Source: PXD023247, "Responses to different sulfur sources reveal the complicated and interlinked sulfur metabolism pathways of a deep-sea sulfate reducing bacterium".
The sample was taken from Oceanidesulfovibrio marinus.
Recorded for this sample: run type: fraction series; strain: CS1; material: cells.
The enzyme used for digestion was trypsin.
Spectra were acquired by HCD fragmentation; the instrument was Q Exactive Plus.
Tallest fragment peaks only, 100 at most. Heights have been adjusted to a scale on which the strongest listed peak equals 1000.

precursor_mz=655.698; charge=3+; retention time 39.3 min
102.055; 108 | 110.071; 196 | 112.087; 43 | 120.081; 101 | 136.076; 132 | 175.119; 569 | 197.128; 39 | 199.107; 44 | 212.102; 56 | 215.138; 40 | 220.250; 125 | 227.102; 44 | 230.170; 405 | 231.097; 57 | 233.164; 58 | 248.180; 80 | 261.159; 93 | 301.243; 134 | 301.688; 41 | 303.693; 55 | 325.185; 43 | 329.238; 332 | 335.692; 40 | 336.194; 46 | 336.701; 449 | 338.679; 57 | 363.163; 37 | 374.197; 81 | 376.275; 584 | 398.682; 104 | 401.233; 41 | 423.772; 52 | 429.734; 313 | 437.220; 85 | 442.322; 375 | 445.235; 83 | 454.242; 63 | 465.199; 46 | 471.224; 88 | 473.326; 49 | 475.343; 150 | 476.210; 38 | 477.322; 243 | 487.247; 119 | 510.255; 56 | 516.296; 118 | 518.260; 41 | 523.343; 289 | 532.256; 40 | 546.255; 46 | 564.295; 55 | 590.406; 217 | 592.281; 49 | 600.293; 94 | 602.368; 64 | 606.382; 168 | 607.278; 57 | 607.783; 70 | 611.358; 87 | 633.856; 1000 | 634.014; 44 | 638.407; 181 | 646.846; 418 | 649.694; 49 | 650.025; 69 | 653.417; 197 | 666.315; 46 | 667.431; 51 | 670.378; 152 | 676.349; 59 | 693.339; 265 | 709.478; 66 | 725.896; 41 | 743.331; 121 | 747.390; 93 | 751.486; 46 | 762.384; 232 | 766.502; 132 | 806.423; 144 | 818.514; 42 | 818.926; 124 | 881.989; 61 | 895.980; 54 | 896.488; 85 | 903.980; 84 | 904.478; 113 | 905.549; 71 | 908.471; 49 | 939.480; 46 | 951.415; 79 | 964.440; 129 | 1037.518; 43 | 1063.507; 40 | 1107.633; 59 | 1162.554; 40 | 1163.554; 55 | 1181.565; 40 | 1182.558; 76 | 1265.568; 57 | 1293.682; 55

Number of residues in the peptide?
Length: 15 residues.

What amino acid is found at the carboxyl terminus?
Arginine (R)

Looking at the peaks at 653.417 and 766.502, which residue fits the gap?
Gap of 113.085 observed, consistent with residue mass 113.084 for leucine or isoleucine (L/I).

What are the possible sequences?
(tmt)-VIPNLPEDADRPMLR 99%

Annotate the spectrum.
[(102.055, "imm E"), (112.087, "imm R-NH3"), (175.119, "y_1"), (230.170, "tag ion"), (301.243, "a_1"), (325.185, "int IPN"), (329.238, "b_1"), (336.701, "y_5^2+"), (401.233, "y_3-H2O"), (429.734, "y_7^2+"), (442.322, "b_2"), (487.247, "y_8^2+"), (516.296, "y_4"), (600.293, "y_10^2+"), (649.694, "prec-H2O^3+"), (650.025, "prec-NH3^3+"), (653.417, "b_4"), (762.384, "y_13^2+"), (766.502, "b_5"), (818.926, "y_14^2+"), (895.980, "b_14^2+"), (896.488, "b_14^2+ isotope"), (1107.633, "b_8"), (1181.565, "y_10-H2O"), (1182.558, "y_10-NH3"), (1293.682, "b_10")]
Probably co-isolated: (tmt)-AVM(ox)EAC(cam)GVSDILTK(tmt), 3+, precursor 656.69. Ions: y_1 376.275, y_2 477.322, y_3 590.406, b_4 676.349, b_5 747.390, y_5 818.514, y_6 905.549, b_7 964.440, b_8 1063.507, b_10 1265.568